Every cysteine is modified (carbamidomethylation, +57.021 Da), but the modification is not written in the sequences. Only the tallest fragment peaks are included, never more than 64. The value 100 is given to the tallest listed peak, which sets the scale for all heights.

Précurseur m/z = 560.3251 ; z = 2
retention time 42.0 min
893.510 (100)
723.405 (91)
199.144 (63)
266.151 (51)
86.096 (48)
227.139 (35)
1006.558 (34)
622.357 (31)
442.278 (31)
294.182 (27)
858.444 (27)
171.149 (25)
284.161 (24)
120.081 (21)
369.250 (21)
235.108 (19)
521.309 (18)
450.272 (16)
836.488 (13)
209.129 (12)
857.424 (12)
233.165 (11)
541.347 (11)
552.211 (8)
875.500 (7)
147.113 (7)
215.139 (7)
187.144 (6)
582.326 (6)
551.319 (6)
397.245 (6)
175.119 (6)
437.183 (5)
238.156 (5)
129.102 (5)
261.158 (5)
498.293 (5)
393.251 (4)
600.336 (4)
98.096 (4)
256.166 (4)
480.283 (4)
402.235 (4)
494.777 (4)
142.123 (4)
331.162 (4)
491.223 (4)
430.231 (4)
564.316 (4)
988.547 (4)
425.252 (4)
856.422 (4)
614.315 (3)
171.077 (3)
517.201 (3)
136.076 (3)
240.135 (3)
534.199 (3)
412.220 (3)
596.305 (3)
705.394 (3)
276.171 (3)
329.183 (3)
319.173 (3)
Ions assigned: none
Putative peptide: no confident match
Precursor neutral mass: 1118.636 Da

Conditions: The analysed material came from Prevotella intermedia ATCC 25611 = DSM 20706. Sample details: strain: ATCC 25611. Protease: trypsin. Note that the instrument was Orbitrap Fusion Lumos.